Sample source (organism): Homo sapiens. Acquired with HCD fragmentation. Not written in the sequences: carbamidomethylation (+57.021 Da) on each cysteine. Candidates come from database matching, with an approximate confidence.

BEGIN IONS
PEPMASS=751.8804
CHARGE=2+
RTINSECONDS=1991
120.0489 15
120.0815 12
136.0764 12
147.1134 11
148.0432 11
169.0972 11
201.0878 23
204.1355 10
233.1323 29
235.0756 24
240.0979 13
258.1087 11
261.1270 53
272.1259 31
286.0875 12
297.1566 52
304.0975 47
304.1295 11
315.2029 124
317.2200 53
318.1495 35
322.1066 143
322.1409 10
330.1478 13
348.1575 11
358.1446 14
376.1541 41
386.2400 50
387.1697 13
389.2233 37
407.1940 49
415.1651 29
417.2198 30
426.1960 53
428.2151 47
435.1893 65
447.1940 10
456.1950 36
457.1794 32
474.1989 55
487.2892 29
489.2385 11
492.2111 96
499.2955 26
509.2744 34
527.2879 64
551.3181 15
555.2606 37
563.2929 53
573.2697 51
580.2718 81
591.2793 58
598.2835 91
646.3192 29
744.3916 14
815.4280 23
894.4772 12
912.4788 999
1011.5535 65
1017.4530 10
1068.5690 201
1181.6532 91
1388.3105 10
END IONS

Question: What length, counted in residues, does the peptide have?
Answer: 15 residues long.

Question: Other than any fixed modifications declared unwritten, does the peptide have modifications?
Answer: Yes, oxidation on M3.

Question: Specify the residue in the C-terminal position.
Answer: The residue is lysine (K).

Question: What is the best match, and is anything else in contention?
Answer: SSM[+15.9949]LGVPAQETAPAK
Probability: 99%

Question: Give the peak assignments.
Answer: y1 = 147.1134 | internal-PA = 169.0972 | internal-M[+15.9949]L-CO = 233.1323 | internal-SM[+15.9949] = 235.0756 | b3-CH4SO = 258.1087 | internal-M[+15.9949]L = 261.1270 | internal-PAQ = 297.1566 | b3-H2O = 304.0975 | y3 = 315.2029 | internal-M[+15.9949]LG = 318.1495 | b3 = 322.1066 | internal-SM[+15.9949]L-H2O = 330.1478 | internal-SM[+15.9949]L = 348.1575 | y4 = 386.2400 | a4 = 407.1940 | internal-M[+15.9949]LGV = 417.2198 | internal-PAQE = 426.1960 | b5-CH4SO = 428.2151 | b4 = 435.1893 | b5-H2O = 474.1989 | y5 = 487.2892 | b5 = 492.2111 | b6-H2O = 573.2697 | b6 = 591.2793 | internal-PAQETA = 598.2835 | y7 = 744.3916 | y8 = 815.4280 | y9-H2O = 894.4772 | y9 = 912.4788 | y10 = 1011.5535 | y11 = 1068.5690 | y12 = 1181.6532

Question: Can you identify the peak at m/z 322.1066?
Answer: Identity of m/z 322.1066: b3 - the first 3 residues (SSM), charge 1+.